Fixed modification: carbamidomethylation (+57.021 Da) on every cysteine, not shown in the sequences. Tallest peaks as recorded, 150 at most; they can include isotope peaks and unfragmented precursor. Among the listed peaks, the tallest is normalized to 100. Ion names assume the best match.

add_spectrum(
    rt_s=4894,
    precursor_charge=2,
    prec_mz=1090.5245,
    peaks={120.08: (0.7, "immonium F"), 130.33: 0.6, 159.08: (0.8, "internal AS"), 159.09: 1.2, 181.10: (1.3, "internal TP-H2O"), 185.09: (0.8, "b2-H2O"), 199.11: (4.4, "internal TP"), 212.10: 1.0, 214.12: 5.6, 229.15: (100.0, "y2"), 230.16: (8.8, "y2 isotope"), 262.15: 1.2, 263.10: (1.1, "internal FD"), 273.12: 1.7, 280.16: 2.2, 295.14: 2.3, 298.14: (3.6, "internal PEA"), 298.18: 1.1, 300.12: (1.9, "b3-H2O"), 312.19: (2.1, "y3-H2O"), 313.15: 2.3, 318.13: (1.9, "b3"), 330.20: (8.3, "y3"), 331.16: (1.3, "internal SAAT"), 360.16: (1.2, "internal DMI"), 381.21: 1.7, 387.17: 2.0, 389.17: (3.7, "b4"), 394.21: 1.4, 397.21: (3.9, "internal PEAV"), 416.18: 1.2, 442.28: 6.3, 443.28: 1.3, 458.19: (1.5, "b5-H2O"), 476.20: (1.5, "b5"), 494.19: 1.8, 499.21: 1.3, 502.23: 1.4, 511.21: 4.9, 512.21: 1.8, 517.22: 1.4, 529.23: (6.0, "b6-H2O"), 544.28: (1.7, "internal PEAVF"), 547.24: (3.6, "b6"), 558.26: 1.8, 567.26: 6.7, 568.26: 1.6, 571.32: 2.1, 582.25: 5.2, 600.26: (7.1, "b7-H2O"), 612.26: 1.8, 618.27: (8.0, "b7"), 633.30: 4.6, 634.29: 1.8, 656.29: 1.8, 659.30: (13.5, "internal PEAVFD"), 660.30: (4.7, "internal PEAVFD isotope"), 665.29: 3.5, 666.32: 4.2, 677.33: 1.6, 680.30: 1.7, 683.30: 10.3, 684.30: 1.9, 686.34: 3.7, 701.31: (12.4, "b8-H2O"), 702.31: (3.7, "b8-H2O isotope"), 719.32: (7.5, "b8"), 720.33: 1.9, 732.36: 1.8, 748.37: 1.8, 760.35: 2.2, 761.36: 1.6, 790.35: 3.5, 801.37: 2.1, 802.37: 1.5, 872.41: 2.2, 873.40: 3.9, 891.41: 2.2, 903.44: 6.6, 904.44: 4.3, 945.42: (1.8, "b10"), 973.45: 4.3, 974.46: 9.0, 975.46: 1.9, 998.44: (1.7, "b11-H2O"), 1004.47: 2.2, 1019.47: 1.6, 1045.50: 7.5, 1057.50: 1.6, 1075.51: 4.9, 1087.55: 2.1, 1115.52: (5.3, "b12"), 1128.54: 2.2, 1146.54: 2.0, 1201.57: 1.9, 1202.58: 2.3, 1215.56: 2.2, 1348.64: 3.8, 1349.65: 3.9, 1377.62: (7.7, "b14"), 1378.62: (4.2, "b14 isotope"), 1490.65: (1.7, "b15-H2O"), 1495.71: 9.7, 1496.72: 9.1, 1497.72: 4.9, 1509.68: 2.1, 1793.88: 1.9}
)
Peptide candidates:
* TTDASAATPEAVFDMIAASTPL (0.99)
PTMs: none | Calculated mass: 2179.0355 Da | Precursor error: -0.5 ppm | Precursor neutral mass: 2179.034 Da | Termini: one end was not made by the enzyme

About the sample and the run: Digestion was done with trypsin. Spectra from Q Exactive, fragmentation method HCD.